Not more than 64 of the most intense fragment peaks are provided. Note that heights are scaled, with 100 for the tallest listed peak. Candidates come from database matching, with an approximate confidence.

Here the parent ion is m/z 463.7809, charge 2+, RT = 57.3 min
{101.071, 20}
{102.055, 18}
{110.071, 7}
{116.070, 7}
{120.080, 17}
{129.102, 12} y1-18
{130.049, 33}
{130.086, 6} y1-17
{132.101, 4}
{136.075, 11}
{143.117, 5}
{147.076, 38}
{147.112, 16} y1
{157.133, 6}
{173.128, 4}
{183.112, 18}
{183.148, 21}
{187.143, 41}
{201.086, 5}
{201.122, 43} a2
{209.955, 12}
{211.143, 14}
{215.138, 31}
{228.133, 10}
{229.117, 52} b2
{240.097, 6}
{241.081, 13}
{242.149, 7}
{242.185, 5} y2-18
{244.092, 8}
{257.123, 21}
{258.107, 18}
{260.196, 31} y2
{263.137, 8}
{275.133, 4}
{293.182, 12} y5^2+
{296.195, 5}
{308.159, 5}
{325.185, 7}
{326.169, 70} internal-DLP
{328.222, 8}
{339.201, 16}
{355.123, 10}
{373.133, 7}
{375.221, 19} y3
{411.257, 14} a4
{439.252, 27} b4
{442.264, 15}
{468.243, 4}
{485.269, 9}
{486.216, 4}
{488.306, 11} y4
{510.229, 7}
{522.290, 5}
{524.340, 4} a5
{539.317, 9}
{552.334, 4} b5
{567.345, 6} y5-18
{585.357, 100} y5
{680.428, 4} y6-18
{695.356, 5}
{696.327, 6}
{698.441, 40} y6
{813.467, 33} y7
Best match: LDLPLDLK
Confidence: almost certain
Theoretical neutral mass: 925.5484 Da; Error: -1.3 ppm; Bond coverage: 7 of 7; Residues the ladder does not order: none

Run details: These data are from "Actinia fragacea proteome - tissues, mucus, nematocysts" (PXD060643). Biological source: Actinia fragacea. Recorded for this sample: extract: SDT buffer protein extract, trypsin digest. Proteolysis was carried out with trypsin. Recorded with HCD fragmentation (instrument: Q Exactive HF).